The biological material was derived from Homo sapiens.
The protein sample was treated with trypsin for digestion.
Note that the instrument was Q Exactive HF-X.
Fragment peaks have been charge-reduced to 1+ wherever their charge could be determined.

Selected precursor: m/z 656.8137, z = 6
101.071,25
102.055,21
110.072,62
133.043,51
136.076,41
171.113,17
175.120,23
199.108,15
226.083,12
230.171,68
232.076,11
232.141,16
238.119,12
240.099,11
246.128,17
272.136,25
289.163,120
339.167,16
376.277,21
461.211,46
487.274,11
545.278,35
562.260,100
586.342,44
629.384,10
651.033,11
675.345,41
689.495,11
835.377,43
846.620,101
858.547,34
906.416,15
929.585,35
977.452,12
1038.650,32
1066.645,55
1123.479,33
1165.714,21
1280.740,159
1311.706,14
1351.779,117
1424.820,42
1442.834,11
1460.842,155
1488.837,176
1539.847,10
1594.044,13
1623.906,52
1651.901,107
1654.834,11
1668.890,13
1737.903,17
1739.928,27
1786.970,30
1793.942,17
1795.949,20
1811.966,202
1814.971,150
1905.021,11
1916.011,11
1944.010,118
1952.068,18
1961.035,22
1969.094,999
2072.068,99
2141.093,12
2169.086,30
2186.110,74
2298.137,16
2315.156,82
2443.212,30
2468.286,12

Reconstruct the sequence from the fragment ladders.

Taking the precursor at m/z 656.8137 with its charge of 6+, we get a neutral mass of 3934.839 Da.

The y-ion series, read from the C-terminus, with a start of 19.018 (water plus a proton):
y1 175.120: +156.102 = R
y2 289.163: +114.043 = N
y4 461.211: +172.048 = a gap, perhaps D + G
y5 562.260: +101.049 = T
y6 675.345: +113.085 = L/I
y7 835.377: +160.032 = C(+57.02)
y8 906.416: +71.039 = A
y9 977.452: +71.036 = A
Delta mass, final y ion to intact peptide (MH+): 2958.39 = a gap of unknown composition

b-ion ladder, read starting at the N-terminus, from a single proton (1.007):
b(n) 858.547: +857.540 = a gap of unknown composition
b(n) 929.585: +71.038 = A
b(n) 1066.645: +137.060 = H
b(n) 1165.714: +99.069 = V
b(n) 1280.740: +115.026 = D
b(n) 1351.779: +71.039 = A
b(n) 1488.837: +137.058 = H
b(n) 1651.901: +163.064 = Y
b(n) 1814.971: +163.070 = Y
b(n) 1944.010: +129.039 = E
b(n) 2072.068: +128.058 = Q
b(n) 2186.110: +114.042 = N
b(n) 2315.156: +129.046 = E
b(n) 2443.212: +128.056 = Q

b 2443.212 plus y 977.452 differs from the neutral mass plus two protons by 516.19 = a gap of unknown composition

Combined: {857.540}AHVDAHYYEQNEQ{516.19}AAC[Carbamidomethyl]LT{172.048}NR. These steps give only the mass of each gap. L = Leu or Ile.

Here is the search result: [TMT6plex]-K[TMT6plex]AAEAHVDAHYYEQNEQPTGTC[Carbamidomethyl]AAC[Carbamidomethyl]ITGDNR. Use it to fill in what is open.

Gap 857.540 -> [TMT6plex]-K[TMT6plex]AAE (857.538)
Gap 516.19 -> PTGTC[Carbamidomethyl] (516.200)
Gap 172.048 -> GD (172.048)
Peptide mass: 3934.837 Da (calculated).

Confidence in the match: 99%
Peaks accounted for:
101.071: imm. Q
102.055: imm. E
110.072: imm. H
133.043: imm. C(cam)
136.076: imm. Y
171.113: internal PT-CO
175.120: y1
199.108: internal PT
230.171: whole tag
232.076: internal C[Carbamidomethyl]A
272.136: y2-NH3
289.163: y2
461.211: y4
562.260: y5
675.345: y6
835.377: y7
858.547: b4
906.416: y8
929.585: b5
977.452: y9
1038.650: a6
1066.645: b6
1165.714: b7
1280.740: b8
1351.779: b9
1460.842: a10
1488.837: b10
1623.906: a11
1651.901: b11
1786.970: a12
1814.971: b12
1916.011: a13
1944.010: b13
2072.068: b14
2169.086: b15-NH3
2186.110: b15
2298.137: b16-NH3
2315.156: b16
2443.212: b17